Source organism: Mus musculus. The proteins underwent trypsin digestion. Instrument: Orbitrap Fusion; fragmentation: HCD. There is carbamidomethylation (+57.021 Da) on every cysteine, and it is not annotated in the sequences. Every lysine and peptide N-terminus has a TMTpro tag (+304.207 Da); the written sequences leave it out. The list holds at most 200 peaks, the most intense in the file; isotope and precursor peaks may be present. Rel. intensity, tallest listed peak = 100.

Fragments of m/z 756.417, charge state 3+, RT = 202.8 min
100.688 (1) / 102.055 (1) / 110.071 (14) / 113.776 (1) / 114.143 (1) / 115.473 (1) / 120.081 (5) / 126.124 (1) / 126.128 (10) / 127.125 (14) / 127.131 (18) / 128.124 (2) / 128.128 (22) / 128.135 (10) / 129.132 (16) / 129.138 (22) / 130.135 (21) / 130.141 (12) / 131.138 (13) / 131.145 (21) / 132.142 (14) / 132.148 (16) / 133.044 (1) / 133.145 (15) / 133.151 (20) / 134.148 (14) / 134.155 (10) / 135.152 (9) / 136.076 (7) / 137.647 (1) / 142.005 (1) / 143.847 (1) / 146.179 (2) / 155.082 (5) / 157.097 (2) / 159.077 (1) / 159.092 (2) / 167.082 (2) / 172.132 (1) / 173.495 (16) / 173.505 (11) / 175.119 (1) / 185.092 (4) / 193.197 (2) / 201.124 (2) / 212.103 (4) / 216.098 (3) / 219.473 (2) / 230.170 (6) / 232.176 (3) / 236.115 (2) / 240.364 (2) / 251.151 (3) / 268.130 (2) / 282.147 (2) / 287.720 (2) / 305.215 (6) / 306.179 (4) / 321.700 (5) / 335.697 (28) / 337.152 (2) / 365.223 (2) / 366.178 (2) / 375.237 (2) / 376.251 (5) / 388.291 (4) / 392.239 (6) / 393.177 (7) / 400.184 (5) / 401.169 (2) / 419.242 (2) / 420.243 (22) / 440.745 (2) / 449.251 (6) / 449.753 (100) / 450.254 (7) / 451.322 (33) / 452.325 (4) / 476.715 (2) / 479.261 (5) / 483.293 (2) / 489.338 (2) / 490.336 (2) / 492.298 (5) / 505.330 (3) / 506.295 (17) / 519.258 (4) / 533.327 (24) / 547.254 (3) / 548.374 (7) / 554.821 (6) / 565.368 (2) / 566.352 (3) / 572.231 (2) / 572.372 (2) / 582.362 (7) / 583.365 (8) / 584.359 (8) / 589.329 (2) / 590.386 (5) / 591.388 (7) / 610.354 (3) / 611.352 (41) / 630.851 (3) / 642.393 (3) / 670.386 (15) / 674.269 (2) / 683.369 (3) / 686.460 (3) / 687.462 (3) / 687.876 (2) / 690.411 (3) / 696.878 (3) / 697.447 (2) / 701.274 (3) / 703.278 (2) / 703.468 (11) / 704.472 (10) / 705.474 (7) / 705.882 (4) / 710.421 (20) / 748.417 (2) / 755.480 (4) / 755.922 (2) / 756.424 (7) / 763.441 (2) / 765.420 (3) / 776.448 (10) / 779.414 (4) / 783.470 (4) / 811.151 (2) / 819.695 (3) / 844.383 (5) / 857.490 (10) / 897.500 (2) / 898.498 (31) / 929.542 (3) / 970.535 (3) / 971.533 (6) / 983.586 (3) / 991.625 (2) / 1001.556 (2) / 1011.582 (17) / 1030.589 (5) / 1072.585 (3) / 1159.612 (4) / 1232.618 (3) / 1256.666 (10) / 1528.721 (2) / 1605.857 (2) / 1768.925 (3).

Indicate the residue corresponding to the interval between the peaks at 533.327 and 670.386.
That is a gap of 137.059, so it matches histidine (H) (residue mass 137.059).

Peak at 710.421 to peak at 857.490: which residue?
The spacing of 147.069 matches phenylalanine (F), whose residue mass is 147.068.

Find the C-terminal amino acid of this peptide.
K, that is, lysine.

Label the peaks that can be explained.
y1 +K 451.322, y2 +C 611.352, y2(2+) 306.179, y3 +V 710.421, y4 +F 857.490, y5 +N 971.533, y6 +T 1072.585, y7 +S 1159.612, y8 +P 1256.666, b1 +D 420.243, b2 +I 533.327, b3 +H 670.386, b3(2+) 335.697, b4 +L 783.470, b4(2+) 392.239, b5 +D 898.498, b5(2+) 449.753, b6 +L 1011.582, b6(2+) 506.295, b7(2+) +P 554.821, b10(2+) +STN 705.882, b11(2+) +F 779.414, b5-H2O(2+) 440.745, b8-H2O(2+) 589.329, b10-H2O(2+) 696.878, a2 505.330, a3 642.393, a4 755.480, a6 983.586, prec(3+) 756.424, internal PS-CO 157.097, internal PS-H2O 167.082, internal PS 185.092, internal TN 216.098, internal IH 251.151, internal HLD 366.178, internal PSTN 400.184, internal IHLD 479.261, internal PSTNF 547.254, immonium H 110.071, immonium F 120.081, immonium C(cam) 133.044, whole tag 305.215, reporter 126.124, reporter 126.128, reporter 127.125, reporter 127.131, reporter 128.124, reporter 128.128, reporter 128.135, reporter 129.132, reporter 129.138, reporter 130.135, reporter 130.141, reporter 131.138, reporter 131.145, reporter 132.142, reporter 132.148, reporter 133.145, reporter 133.151, reporter 134.148, reporter 134.155, reporter 135.152, b5(2+) 13C 450.254, y1 13C 452.325

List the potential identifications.
DIHLDLPSTNFVCK
Confidence: 99%